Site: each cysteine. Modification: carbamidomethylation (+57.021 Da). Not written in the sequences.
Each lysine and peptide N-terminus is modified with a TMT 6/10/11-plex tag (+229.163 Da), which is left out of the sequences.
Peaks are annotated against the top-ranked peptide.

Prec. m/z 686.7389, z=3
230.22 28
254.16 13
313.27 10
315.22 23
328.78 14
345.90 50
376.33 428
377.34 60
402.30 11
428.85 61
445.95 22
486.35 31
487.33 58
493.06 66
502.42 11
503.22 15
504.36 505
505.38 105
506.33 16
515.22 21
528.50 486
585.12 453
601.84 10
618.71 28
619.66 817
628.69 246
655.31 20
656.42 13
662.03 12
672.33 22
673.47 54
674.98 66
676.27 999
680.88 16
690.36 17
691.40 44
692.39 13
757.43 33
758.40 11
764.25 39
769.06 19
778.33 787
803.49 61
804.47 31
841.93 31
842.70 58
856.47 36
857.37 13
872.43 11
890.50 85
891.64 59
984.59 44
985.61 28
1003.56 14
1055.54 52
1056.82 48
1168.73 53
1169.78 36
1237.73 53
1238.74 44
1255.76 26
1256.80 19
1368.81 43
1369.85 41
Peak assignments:
376.33 → y1 +K
504.36 → y2 +Q
345.90 → y3(2+) +W
803.49 → y4 +L
890.50 → y5 +S
445.95 → y5(2+)
757.43 → b5
856.47 → b6 +V
984.59 → b7 +Q
1055.54 → b8 +A
528.50 → b8(2+)
1168.73 → b9 +L
585.12 → b9(2+)
1255.76 → b10 +S
628.69 → b10(2+)
1368.81 → b11 +L
778.33 → b12(2+) +W
841.93 → b13(2+) +Q
486.35 → y2-H2O
487.33 → y2-NH3
672.33 → y3-H2O
673.47 → y3-NH3
1237.73 → b10-H2O
619.66 → b10-H2O(2+)
676.27 → b11-H2O(2+)
315.22 → a1
377.34 → y1 iso1
505.38 → y2 iso1
758.40 → b5 iso1
804.47 → y4 iso1
857.37 → b6 iso1
891.64 → y5 iso1
1169.78 → b9 iso1
1238.74 → b10-H2O iso1
1256.80 → b10 iso1
1369.85 → b11 iso1
Candidates:
1. LELGDVQALSLWQK [99%]
Modifications: only the fixed ones
Theoretical neutral mass: 2057.1927 Da
Matched intensity: 89%
Bond coverage: 9 of 13
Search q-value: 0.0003
Source protein: Probable arginine--tRNA ligase, mitochondrial (RARS2, Q5T160)
Location: 230-243
Species: Homo sapiens

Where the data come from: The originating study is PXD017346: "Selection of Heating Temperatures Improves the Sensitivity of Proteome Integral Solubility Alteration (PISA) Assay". Biological source: Homo sapiens. Sample details: material: cell line lysate. The protease here was trypsin. Peptides were fragmented with CID and the spectra were recorded on Orbitrap Fusion. Low-resolution MS/MS; allow 0.5 m/z on fragment masses.